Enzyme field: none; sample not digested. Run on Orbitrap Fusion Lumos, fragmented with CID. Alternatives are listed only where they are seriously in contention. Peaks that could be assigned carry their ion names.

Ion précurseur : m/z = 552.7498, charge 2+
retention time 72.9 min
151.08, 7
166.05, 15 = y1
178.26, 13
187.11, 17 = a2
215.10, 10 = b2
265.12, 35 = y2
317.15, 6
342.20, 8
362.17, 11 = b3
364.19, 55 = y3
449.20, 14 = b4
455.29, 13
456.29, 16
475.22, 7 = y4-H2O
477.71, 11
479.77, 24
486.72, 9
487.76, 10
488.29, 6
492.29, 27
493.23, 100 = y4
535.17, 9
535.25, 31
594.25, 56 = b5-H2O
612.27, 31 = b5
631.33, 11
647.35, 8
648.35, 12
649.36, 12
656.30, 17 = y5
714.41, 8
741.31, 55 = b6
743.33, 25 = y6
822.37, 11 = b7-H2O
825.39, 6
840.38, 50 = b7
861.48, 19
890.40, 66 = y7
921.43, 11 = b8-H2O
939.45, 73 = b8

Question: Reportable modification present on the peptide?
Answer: Yes. The peptide carries the following: oxidation on M9.

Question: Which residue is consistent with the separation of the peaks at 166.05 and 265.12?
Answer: The residue mass of valine (V) is 99.07, which matches the gap of 99.07.

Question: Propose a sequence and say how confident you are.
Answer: DVFSYEVVM[Oxidation]
Estimated confidence: near certain
Other possibilities: none found

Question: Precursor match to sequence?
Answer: Taking 552.7495 as the calculated m/z, the error equals +0.5 ppm.